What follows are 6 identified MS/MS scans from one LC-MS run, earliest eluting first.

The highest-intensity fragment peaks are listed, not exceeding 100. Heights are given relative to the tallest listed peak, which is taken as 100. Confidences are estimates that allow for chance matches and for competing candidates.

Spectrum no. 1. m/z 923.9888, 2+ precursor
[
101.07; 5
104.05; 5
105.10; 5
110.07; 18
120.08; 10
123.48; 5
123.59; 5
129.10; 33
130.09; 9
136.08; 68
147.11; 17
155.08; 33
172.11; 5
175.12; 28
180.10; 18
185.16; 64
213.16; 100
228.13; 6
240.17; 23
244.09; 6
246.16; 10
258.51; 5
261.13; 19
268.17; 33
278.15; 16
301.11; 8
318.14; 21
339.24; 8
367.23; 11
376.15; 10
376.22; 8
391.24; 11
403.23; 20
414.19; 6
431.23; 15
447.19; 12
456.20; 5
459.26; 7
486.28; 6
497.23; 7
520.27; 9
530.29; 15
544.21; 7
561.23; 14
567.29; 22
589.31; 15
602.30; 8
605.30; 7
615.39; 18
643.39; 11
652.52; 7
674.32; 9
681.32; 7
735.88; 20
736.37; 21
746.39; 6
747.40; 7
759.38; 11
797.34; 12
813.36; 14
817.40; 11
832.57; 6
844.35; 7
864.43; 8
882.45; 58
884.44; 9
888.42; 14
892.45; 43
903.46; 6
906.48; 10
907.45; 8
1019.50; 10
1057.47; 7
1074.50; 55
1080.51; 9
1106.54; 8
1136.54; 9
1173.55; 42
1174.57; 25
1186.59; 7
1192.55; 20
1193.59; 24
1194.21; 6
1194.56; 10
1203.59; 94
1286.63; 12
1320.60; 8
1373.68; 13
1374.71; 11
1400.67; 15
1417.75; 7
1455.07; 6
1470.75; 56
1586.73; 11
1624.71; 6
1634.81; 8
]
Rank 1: VIYPGLPSHPQHELMK isolated at M+1
Confidence: secure, 99%
Share of listed intensity explained: 50%
Fragment annotation:
| m/z | ion |
|---|---|
| 101.07 | imm(Q) |
| 104.05 | imm(M) |
| 110.07 | imm(H) |
| 129.10 | y1-H2O |
| 130.09 | y1-NH3 |
| 136.08 | imm(Y) |
| 147.11 | y1 |
| 155.08 | internal PG |
| 185.16 | a2 |
| 213.16 | b2 |
| 261.13 | y2-NH3 |
| 268.17 | internal PGL |
| 278.15 | y2 |
| 318.14 | internal YPG |
| 376.22 | b3 |
| 391.24 | y3 |
| 431.23 | internal IYPG |
| 520.27 | y4 |
| 530.29 | b5 |
| 602.30 | y10²⁺ |
| 605.30 | internal PQHEL |
| 735.88 | y13²⁺ |
| 817.40 | y14²⁺ |
| 864.43 | y7-H2O |
| 882.45 | y7 |
| 1019.50 | y8 |
| 1106.54 | y9 |
| 1203.59 | y10 |
| 1373.68 | y12 |
| 1470.75 | y13 |

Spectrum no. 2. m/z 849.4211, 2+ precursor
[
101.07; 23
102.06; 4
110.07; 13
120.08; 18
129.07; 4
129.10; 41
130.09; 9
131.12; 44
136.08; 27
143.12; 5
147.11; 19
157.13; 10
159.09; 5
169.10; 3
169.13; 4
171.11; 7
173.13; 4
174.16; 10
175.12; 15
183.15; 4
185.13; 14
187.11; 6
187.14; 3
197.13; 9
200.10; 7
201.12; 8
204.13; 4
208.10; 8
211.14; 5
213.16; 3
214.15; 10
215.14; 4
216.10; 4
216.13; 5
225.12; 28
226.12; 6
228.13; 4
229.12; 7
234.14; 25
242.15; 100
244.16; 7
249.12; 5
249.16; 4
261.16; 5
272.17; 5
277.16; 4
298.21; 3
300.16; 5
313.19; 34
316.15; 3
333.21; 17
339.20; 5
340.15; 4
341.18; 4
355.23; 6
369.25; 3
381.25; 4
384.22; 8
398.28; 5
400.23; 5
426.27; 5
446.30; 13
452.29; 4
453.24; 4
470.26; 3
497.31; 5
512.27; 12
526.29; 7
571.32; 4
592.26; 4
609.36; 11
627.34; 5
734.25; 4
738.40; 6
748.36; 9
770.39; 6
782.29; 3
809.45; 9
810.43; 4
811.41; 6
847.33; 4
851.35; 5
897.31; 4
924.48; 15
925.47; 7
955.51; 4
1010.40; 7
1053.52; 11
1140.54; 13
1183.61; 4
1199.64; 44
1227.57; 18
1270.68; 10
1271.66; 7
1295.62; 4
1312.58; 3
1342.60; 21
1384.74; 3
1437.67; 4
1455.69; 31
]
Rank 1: LQLDSSEDAEYIVSK isolated at M+1
Confidence: secure, 99%
Share of listed intensity explained: 49%
Fragment annotation:
| m/z | ion |
|---|---|
| 101.07 | imm(Q) |
| 102.06 | imm(E) |
| 129.10 | y1-H2O |
| 130.09 | y1-NH3 |
| 136.08 | imm(Y) |
| 147.11 | y1 |
| 169.10 | internal VS-H2O |
| 187.11 | internal VS |
| 201.12 | internal LD-CO |
| 213.16 | internal IV |
| 214.15 | a2 |
| 216.13 | y2-H2O |
| 225.12 | b2-NH3 |
| 229.12 | internal LD |
| 234.14 | y2 |
| 242.15 | b2 |
| 249.16 | internal YI-CO |
| 277.16 | internal YI |
| 316.15 | internal LDS |
| 333.21 | y3 |
| 355.23 | b3 |
| 446.30 | y4 |
| 453.24 | b4-NH3 |
| 470.26 | b4 |
| 609.36 | y5 |
| 738.40 | y6 |
| 809.45 | y7 |
| 1053.52 | y9 |
| 1140.54 | y10 |
| 1227.57 | y11 |
| 1342.60 | y12 |
| 1437.67 | y13-H2O |
| 1455.69 | y13 |

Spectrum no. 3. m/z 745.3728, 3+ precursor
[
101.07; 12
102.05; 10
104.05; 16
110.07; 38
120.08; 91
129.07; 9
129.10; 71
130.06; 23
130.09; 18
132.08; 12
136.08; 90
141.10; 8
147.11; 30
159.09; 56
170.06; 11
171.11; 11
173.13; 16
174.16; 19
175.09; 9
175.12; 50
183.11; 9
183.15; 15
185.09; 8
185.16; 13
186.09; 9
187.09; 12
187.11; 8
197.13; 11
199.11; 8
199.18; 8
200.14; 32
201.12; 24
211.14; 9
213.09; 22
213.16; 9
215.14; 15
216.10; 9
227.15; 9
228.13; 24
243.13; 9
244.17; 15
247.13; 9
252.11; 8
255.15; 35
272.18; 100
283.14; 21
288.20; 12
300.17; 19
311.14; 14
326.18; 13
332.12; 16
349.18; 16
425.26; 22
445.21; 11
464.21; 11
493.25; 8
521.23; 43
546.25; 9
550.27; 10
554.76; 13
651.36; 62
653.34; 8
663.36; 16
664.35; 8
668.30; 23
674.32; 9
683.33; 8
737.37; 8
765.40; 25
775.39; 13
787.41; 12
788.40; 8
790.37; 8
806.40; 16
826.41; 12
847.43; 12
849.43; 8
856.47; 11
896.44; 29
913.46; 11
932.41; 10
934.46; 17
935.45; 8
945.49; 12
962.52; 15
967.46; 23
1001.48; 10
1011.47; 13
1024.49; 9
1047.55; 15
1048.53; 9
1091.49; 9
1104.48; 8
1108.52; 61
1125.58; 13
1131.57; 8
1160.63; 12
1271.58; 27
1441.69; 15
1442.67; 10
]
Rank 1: WIANLGHGIYPDMNPEHLR isolated at M+1
Confidence: secure, 99%
Share of listed intensity explained: 46%
Fragment annotation:
| m/z | ion |
|---|---|
| 102.05 | imm(E) |
| 104.05 | imm(M) |
| 110.07 | imm(H) |
| 136.08 | imm(Y) |
| 159.09 | imm(W) |
| 171.11 | internal LG |
| 175.12 | y1 |
| 185.09 | internal PD-CO |
| 186.09 | internal AN |
| 200.14 | internal NL-CO |
| 213.09 | internal PD |
| 228.13 | internal NL |
| 252.11 | internal GHG |
| 272.18 | a2 |
| 288.20 | y2 |
| 300.17 | b2 |
| 326.18 | y5²⁺ |
| 425.26 | y3 |
| 546.25 | y9-NH3²⁺ |
| 554.76 | y9²⁺ |
| 651.36 | y5 |
| 765.40 | y6 |
| 775.39 | b7-NH3 |
| 896.44 | y7 |
| 945.49 | b9-NH3 |
| 962.52 | b9 |
| 1011.47 | y8 |
| 1091.49 | y9-NH3 |
| 1108.52 | y9 |
| 1125.58 | b10 |
| 1271.58 | y10 |
| 1441.69 | y12 |

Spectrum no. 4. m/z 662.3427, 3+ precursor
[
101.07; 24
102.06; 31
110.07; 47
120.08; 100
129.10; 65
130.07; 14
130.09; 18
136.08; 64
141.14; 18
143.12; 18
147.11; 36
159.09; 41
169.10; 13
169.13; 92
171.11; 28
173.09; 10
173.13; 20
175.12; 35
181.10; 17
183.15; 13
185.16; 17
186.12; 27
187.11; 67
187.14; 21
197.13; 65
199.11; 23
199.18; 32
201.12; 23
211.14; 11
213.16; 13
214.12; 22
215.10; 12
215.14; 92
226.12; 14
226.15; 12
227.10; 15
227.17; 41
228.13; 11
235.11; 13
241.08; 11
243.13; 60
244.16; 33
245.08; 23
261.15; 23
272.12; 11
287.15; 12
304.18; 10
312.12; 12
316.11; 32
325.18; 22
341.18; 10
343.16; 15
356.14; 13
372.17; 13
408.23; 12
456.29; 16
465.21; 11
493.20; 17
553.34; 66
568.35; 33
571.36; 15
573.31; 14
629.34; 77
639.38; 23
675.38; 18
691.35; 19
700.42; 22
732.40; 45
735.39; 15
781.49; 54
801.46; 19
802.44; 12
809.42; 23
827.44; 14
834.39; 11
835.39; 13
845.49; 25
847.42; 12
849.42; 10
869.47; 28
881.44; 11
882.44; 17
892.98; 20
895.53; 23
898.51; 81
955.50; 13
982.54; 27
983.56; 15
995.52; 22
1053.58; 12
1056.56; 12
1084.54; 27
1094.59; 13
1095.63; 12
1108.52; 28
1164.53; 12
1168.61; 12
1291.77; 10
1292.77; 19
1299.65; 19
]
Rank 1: IEEAAAVMDAHLGPGLFNK isolated at M+2
Confidence: secure, 99%
Share of listed intensity explained: 30%
Fragment annotation:
| m/z | ion |
|---|---|
| 102.06 | imm(E) |
| 110.07 | imm(H) |
| 120.08 | imm(F) |
| 129.10 | y1-H2O |
| 130.09 | y1-NH3 |
| 147.11 | y1 |
| 214.12 | internal AAA |
| 215.14 | a2 |
| 243.13 | b2 |
| 261.15 | y2 |
| 272.12 | internal EAA |
| 325.18 | internal LGPG |
| 343.16 | internal EAAA |
| 372.17 | b3 |
| 408.23 | y3 |
| 675.38 | y6 |
| 691.35 | y13-NH3²⁺ |
| 732.40 | y7 |
| 735.39 | y14²⁺ |
| 845.49 | y8 |
| 982.54 | y9 |
| 1053.58 | y10 |
| 1168.61 | y11 |
| 1299.65 | y12 |

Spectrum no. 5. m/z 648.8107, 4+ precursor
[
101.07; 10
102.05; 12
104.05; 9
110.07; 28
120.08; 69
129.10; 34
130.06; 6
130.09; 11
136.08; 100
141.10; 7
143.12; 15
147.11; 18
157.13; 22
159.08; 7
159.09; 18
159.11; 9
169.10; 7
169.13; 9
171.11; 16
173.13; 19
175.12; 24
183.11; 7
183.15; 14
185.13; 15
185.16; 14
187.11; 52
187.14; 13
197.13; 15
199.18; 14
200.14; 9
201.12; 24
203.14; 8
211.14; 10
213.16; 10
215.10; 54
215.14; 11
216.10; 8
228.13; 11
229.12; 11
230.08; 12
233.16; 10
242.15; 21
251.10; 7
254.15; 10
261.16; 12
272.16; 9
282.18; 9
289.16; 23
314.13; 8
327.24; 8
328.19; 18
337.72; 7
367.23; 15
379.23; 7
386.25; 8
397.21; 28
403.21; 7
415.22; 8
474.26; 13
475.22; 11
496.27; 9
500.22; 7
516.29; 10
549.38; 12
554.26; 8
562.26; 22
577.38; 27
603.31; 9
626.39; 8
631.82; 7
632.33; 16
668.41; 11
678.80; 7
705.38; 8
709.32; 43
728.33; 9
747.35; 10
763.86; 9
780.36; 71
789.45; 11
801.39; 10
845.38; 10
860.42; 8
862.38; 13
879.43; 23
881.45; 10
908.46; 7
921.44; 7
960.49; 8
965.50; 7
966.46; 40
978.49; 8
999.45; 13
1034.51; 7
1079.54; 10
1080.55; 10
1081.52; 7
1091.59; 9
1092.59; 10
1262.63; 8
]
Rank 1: ALGLPTDAYYAVEEVHDDGTPTTR isolated at M+1
Confidence: secure, 99%
Share of listed intensity explained: 22%
Fragment annotation:
| m/z | ion |
|---|---|
| 102.05 | imm(E) |
| 110.07 | imm(H) |
| 136.08 | imm(Y) |
| 157.13 | a2 |
| 175.12 | y1 |
| 185.13 | b2 |
| 242.15 | b3 |
| 314.13 | internal PTD |
| 474.26 | y4 |
| 500.22 | y9²⁺ |
| 632.33 | y6 |
| 678.80 | y12²⁺ |
| 728.33 | y13²⁺ |
| 747.35 | y7 |
| 763.86 | y14²⁺ |
| 845.38 | y15²⁺ |
| 862.38 | y8 |
| 999.45 | y9 |

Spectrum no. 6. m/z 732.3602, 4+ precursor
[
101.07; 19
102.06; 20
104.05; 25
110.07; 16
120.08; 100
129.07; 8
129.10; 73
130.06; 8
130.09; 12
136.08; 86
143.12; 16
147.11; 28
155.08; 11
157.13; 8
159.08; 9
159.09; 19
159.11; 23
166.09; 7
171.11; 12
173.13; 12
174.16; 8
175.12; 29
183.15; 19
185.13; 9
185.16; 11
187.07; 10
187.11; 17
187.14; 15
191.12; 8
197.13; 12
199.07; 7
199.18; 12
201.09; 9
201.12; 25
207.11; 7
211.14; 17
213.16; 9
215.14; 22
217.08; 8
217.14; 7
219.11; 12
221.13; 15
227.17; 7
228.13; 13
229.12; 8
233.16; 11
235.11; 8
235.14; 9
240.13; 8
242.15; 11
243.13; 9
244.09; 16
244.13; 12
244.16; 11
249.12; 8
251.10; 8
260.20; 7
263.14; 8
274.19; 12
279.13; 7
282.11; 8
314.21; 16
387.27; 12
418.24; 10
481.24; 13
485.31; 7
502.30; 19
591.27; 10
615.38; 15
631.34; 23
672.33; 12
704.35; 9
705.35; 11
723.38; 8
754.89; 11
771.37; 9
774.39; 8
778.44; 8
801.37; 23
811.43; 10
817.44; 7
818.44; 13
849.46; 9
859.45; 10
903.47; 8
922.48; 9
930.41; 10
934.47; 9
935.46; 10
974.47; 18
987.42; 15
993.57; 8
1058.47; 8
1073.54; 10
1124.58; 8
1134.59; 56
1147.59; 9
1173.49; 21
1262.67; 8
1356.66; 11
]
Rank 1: SVDRDVEEGADMLM[+15.9949]VKPGMAYLDIVR isolated at M+1
Confidence: probable, 95%
Share of listed intensity explained: 32%
Fragment annotation:
| m/z | ion |
|---|---|
| 102.06 | imm(E) |
| 104.05 | imm(M) |
| 136.08 | imm(Y) |
| 159.11 | a2 |
| 175.12 | y1 |
| 187.11 | b2 |
| 244.09 | internal GAD |
| 274.19 | y2 |
| 387.27 | y3 |
| 502.30 | y4 |
| 615.38 | y5 |
| 672.33 | b6 |
| 754.89 | y13²⁺ |
| 778.44 | y6 |
| 801.37 | b7 |
| 811.43 | y14²⁺ |
| 849.46 | y7 |
| 930.41 | b8 |
| 934.47 | y16²⁺ |
| 987.42 | b9 |
| 1058.47 | b10 |
| 1134.59 | y10 |
| 1173.49 | b11 |
| 1262.67 | y11 |

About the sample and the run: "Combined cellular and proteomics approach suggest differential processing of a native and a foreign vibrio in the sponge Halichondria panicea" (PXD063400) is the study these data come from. Sample from Halichondria panicea. Experimental condition: material: dissociated sponge cells. Protease used: trypsin. Instrument: Q Exactive Plus, HCD.